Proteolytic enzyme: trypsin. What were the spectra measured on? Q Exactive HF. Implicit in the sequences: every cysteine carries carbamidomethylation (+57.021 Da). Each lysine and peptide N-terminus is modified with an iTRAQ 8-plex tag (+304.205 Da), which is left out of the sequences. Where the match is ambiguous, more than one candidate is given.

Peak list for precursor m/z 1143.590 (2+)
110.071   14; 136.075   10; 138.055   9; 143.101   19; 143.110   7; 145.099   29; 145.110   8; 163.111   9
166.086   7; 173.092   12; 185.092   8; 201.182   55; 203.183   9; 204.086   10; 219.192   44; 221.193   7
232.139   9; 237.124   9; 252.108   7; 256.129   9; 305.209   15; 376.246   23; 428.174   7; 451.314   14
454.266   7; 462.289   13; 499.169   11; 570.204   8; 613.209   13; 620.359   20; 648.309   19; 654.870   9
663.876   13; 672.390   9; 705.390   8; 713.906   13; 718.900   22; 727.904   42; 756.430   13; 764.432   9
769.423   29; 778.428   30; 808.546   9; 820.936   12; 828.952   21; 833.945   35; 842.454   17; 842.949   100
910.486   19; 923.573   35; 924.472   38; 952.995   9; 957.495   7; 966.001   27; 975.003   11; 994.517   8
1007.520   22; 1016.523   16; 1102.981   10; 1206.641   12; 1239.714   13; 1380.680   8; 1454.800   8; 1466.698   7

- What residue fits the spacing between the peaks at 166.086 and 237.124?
  It works out to 71.038, which fits alanine (A) (residue mass 71.037).

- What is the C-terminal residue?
  Phenylalanine, written F.

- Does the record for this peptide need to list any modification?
  No, none.

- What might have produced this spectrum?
  * AKDSTQSQTEYTTAF, probability 99%

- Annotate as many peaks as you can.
  166.086 -> y1 +F; 237.124 -> y2 +A; 376.246 -> b1 +A; 808.546 -> b2 +K; 923.573 -> b3 +D; 1239.714 -> b6 +STQ; 663.876 -> b7²⁺ +S; 1454.800 -> b8 +Q; 727.904 -> b8²⁺; 778.428 -> b9²⁺ +T; 842.949 -> b10²⁺ +E; 924.472 -> b11²⁺ +Y; 975.003 -> b12²⁺ +T; 654.870 -> b7-H2O²⁺; 718.900 -> b8-H2O²⁺; 769.423 -> b9-H2O²⁺; 833.945 -> b10-H2O²⁺; 966.001 -> b12-H2O²⁺; 1016.523 -> b13-H2O²⁺; 173.092 -> internal-TA; 136.075 -> Imm-Y; 305.209 -> whole tag

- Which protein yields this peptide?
  Putative beta-tubulin (C7M84_019241, A0A423SFE4), residues 393 to 407; number of other genes with the same peptide: 1.

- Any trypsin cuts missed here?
  Cleavage did not occur after K2; the total is 1.

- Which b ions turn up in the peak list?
  b1, b2, b3, b6, b7, b8, b9, b10, b11 and b12.

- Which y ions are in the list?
  y1 and y2.